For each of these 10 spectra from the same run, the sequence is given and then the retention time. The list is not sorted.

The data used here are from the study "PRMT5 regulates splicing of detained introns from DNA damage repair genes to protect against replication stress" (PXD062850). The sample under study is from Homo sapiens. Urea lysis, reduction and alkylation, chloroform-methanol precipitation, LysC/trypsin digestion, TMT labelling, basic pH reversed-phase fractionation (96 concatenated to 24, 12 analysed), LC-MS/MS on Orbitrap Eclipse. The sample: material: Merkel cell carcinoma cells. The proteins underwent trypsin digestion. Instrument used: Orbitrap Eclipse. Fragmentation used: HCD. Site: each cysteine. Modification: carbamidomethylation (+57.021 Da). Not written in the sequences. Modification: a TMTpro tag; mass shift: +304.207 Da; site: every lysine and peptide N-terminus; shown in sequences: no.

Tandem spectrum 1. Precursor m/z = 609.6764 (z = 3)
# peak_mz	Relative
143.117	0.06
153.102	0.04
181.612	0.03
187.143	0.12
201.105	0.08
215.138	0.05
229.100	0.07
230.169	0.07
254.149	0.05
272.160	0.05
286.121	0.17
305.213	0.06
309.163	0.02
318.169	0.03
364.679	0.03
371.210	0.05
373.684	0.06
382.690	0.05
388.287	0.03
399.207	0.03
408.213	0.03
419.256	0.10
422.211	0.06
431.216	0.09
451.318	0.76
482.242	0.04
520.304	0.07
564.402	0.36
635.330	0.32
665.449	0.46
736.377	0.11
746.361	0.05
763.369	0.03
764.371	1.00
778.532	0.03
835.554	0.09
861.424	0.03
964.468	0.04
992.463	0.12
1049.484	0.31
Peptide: NTDEPMGITLK
How sure: 0.99
Annotation: {"int IT-CO": 187.143, "int PM-CO": 201.105, "int IT": 215.138, "int PM": 229.100, "int GIT-H2O": 254.149, "int GIT": 272.160, "int PMG": 286.121, "whole tag": 305.213, "int PMGI": 399.207, "b1": 419.256, "y1": 451.318, "b2": 520.304, "y2": 564.402, "b3": 635.330, "y3": 665.449, "a4": 736.377, "b4-H2O": 746.361, "b4": 764.371, "y4": 778.532, "y5": 835.554, "b5": 861.424, "a6": 964.468, "b6": 992.463, "b7": 1049.484}
Eluted at 33.7 min

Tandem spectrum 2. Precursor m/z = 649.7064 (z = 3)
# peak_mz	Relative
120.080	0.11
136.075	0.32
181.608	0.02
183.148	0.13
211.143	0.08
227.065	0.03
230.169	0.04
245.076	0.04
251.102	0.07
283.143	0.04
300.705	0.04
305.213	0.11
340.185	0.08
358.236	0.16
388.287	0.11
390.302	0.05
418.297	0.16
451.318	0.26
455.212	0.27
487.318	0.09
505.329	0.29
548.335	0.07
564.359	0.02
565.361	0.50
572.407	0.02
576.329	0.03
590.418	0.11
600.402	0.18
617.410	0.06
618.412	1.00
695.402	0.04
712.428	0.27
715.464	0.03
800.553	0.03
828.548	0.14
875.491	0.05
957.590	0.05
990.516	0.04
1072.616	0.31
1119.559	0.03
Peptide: ISLPIEDYFNK
How sure: 0.99
Annotation: {"imm(F)": 120.080, "imm(Y)": 136.075, "int LP-CO": 183.148, "int LP": 211.143, "int ED-H2O": 227.065, "int ED": 245.076, "whole tag": 305.213, "int PIE": 340.185, "a1": 390.302, "b1": 418.297, "y1": 451.318, "int PIED": 455.212, "b2-H2O": 487.318, "b2": 505.329, "y2-NH3": 548.335, "y2": 565.361, "a3": 590.418, "b3-H2O": 600.402, "b3": 618.412, "y3-NH3": 695.402, "y3": 712.428, "b4": 715.464, "a5": 800.553, "b5": 828.548, "y4": 875.491, "b6": 957.590, "y5": 990.516, "b7": 1072.616, "y6": 1119.559}
Eluted at 76.0 min

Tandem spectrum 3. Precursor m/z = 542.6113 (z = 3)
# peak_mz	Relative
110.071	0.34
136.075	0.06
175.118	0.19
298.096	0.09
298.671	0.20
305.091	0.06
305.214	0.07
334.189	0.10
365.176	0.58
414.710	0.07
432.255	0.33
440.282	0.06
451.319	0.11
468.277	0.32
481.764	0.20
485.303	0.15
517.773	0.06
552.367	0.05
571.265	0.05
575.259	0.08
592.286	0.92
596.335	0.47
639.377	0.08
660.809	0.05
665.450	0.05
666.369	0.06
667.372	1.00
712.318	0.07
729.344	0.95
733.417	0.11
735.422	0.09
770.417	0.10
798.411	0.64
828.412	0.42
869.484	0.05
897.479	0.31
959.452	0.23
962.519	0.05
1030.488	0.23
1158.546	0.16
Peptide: YQAMVHCGSIR
How sure: 0.99
Annotation: {"imm(H)": 110.071, "imm(Y)": 136.075, "y1": 175.118, "int HC": 298.096, "int CGS": 305.091, "whole tag": 305.214, "y6++": 365.176, "y7++": 414.710, "y4": 432.255, "a1": 440.282, "b1": 468.277, "b6++": 517.773, "y10-NH3++": 571.265, "y5-NH3": 575.259, "y5": 592.286, "b2": 596.335, "a3": 639.377, "b9-H2O++": 660.809, "b3": 667.372, "y6-NH3": 712.318, "y6": 729.344, "a4": 770.417, "b4": 798.411, "y7": 828.412, "a5": 869.484, "b5": 897.479, "y8": 959.452, "y9": 1030.488, "y10": 1158.546}
Eluted at 10.3 min

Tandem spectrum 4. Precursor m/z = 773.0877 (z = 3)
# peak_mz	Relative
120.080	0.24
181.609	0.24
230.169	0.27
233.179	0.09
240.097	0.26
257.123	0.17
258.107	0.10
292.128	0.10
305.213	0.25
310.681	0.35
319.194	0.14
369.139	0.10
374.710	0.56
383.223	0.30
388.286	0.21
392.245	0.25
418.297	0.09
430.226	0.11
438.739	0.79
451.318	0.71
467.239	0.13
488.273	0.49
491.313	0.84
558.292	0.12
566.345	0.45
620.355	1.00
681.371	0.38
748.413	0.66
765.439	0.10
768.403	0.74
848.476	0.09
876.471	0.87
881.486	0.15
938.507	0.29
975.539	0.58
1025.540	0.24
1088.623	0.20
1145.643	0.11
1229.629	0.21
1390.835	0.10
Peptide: SVEQQVIGFSGLSDDK
How sure: 0.99
Annotation: {"imm(F)": 120.080, "int EQ-H2O": 240.097, "int QQ": 257.123, "int EQ": 258.107, "int GFS": 292.128, "whole tag": 305.213, "b1": 392.245, "y1": 451.318, "b2": 491.313, "y2": 566.345, "b3": 620.355, "y3": 681.371, "b4": 748.413, "y4": 768.403, "a5": 848.476, "b5": 876.471, "y5": 881.486, "y6": 938.507, "b6": 975.539, "y7": 1025.540, "b7": 1088.623, "b8": 1145.643, "y9": 1229.629}
Eluted at 50.7 min

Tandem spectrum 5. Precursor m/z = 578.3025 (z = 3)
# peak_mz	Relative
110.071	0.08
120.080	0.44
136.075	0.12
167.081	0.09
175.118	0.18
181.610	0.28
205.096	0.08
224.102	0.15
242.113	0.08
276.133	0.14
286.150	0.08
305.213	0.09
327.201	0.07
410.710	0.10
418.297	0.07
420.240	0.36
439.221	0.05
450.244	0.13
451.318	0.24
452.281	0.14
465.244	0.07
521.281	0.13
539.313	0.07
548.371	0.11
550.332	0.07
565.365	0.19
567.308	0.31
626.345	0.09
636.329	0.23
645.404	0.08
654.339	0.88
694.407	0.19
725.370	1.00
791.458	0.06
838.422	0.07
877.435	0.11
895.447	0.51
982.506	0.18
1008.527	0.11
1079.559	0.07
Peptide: DFSPSGIFGAFQR
How sure: 0.99
Annotation: {"imm(F)": 120.080, "y1": 175.118, "int FG": 205.096, "int PSG-H2O": 224.102, "int PSG": 242.113, "int FQ": 276.133, "y2-NH3": 286.150, "whole tag": 305.213, "b1": 420.240, "y3": 450.244, "y4": 521.281, "a2": 539.313, "b2": 567.308, "a3": 626.345, "b3-H2O": 636.329, "b3": 654.339, "y6": 725.370, "b5": 838.422, "b6-H2O": 877.435, "b6": 895.447, "y9": 982.506, "b7": 1008.527, "y10": 1079.559}
Eluted at 66.6 min

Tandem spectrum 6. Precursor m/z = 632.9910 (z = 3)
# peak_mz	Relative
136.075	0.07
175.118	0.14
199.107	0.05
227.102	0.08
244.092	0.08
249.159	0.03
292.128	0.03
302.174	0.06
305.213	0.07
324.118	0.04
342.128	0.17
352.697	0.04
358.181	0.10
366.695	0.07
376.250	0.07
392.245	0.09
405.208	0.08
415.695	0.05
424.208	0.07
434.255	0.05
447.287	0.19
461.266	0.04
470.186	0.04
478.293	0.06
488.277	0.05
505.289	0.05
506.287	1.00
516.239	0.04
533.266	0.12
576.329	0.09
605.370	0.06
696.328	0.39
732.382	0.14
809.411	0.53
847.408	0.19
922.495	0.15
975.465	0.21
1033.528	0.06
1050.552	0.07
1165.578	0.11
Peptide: SNPEDQILYQTER
How sure: 0.99
Annotation: {"imm(Y)": 136.075, "y1": 175.118, "int PE-CO": 199.107, "int PE": 227.102, "int DQ": 244.092, "int YQ": 292.128, "whole tag": 305.213, "int PED-H2O": 324.118, "int PED": 342.128, "b1": 392.245, "y3": 405.208, "int PEDQ": 470.186, "a2": 478.293, "b2-H2O": 488.277, "b2": 506.287, "y4-NH3": 516.239, "y4": 533.266, "y5": 696.328, "b4": 732.382, "y6": 809.411, "b5": 847.408, "y7": 922.495, "b6": 975.465, "y8-NH3": 1033.528, "y8": 1050.552, "y9": 1165.578}
Eluted at 18.2 min

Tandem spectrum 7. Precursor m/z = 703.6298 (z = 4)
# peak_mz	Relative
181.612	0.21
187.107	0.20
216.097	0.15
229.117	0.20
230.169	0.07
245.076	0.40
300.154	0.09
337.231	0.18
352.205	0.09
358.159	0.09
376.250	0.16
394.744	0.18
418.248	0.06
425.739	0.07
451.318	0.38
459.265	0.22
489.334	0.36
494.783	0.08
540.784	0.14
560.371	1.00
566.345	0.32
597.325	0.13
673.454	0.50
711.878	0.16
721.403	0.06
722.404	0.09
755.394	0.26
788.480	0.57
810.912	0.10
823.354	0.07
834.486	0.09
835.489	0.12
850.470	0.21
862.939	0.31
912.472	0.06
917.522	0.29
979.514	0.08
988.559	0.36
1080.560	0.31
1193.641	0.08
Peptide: ALALDEAVSQSTQITEFHDK
How sure: 0.99
Annotation: {"int VS": 187.107, "int SQ": 216.097, "int LD": 229.117, "int DE": 245.076, "int ALD": 300.154, "y3++": 352.205, "int LDE": 358.159, "b1": 376.250, "y4++": 425.739, "y1": 451.318, "b2": 489.334, "y6++": 540.784, "b3": 560.371, "y2": 566.345, "y7++": 597.325, "b4": 673.454, "y9++": 711.878, "y10++": 755.394, "b5": 788.480, "y11-NH3++": 810.912, "y4": 850.470, "y12++": 862.939, "y13++": 912.472, "b6": 917.522, "y5": 979.514, "b7": 988.559, "y6": 1080.560, "y7": 1193.641}
Eluted at 56.7 min

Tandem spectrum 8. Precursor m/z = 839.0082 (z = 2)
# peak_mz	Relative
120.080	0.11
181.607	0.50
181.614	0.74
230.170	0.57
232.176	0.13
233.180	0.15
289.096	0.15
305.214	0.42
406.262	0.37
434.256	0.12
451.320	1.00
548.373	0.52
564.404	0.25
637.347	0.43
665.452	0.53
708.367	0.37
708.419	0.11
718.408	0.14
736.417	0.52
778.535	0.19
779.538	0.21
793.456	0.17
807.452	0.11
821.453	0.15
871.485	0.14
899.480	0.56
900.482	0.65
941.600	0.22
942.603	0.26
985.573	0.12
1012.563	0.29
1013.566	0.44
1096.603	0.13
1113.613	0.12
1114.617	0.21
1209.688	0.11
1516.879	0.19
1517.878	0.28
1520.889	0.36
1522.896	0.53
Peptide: TSGSVYITLK
How sure: 0.99
Annotation: {"whole tag": 305.214, "b1": 406.262, "y1": 451.320, "y2": 564.404, "b4": 637.347, "y3": 665.452, "a5": 708.419, "b5-H2O": 718.408, "b5": 736.417, "y4": 778.535, "a6": 871.485, "b6": 899.480, "b6 isotope": 900.482, "y5": 941.600, "y5 isotope": 942.603, "b7": 1012.563, "b8": 1113.613}
Eluted at 33.7 min

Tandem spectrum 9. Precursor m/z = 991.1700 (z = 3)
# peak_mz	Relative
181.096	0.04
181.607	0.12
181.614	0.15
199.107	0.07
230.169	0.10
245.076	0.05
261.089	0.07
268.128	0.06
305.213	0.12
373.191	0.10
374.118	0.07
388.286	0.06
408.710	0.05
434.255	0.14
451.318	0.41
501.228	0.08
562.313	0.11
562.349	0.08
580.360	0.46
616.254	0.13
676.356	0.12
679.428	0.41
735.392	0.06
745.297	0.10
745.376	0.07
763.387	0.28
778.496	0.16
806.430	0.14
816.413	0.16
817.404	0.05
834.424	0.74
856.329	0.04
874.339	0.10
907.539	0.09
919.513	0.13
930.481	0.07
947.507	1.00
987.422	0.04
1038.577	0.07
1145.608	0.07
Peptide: EQNSALPTSSQDEELMEVVEK
How sure: 0.99
Annotation: {"int PT-H2O": 181.096, "int PT": 199.107, "int DE": 245.076, "int ME": 261.089, "whole tag": 305.213, "int DEE": 374.118, "b1": 434.255, "y1": 451.318, "int PTSSQ": 501.228, "b2": 562.313, "y2-H2O": 562.349, "y2": 580.360, "int PTSSQD": 616.254, "b3": 676.356, "y3": 679.428, "a4": 735.392, "b4-H2O": 745.376, "b4": 763.387, "y4": 778.496, "a5": 806.430, "b5-H2O": 816.413, "b5-NH3": 817.404, "b5": 834.424, "y5": 907.539, "a6": 919.513, "b6-NH3": 930.481, "b6": 947.507, "y6": 1038.577, "b8": 1145.608}
Eluted at 54.3 min

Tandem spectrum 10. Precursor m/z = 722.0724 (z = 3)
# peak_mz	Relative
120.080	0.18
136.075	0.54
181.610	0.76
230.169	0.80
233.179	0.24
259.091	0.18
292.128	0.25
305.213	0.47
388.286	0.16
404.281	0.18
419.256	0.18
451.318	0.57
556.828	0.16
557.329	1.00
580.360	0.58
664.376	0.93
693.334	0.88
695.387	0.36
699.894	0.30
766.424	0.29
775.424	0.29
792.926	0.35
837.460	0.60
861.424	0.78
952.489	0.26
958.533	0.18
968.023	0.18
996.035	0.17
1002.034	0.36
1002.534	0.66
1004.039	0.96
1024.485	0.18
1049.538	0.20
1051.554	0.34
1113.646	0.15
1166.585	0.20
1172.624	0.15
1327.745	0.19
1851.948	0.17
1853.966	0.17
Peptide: NKFDVDAADEK
How sure: 0.99
Annotation: {"imm(F)": 120.080, "whole tag": 305.213, "b1": 419.256, "y1": 451.318, "b4++": 557.329, "y2": 580.360, "b6++": 664.376, "y3": 695.387, "b7++": 699.894, "y4": 766.424, "b9++": 792.926, "y5": 837.460, "y6": 952.489, "y7": 1051.554, "b4": 1113.646, "y8": 1166.585, "b6": 1327.745}
Eluted at 17.7 min